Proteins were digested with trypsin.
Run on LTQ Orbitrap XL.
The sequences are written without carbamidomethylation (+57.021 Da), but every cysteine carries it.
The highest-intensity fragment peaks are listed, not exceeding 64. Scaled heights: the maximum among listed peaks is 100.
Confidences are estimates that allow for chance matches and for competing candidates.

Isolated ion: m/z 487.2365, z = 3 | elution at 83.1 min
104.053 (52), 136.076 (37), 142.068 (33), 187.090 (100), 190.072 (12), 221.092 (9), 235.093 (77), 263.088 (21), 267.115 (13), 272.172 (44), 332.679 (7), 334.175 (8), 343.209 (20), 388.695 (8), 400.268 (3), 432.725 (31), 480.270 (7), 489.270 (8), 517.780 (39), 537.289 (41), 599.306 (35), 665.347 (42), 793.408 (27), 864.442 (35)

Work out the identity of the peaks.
{"a2": 235.093, "imm M": 104.053, "y2": 272.172, "y6": 665.347, "y5": 537.289, "y10²⁺": 517.780, "imm Y": 136.076, "y11²⁺": 599.306, "y8": 864.442, "y8²⁺": 432.725, "y7": 793.408, "b2": 263.088, "y3": 343.209, "internal YG": 221.092, "y7-NH3²⁺": 388.695, "internal YGL": 334.175, "y9²⁺": 489.270, "y4": 480.270}

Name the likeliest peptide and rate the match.
MMYGLAQQGHAPR
Probability: 0.99

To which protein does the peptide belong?
L-histidine transporter HutT (hutT, Q88CZ8), residues 310 to 322.

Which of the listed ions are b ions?
b2.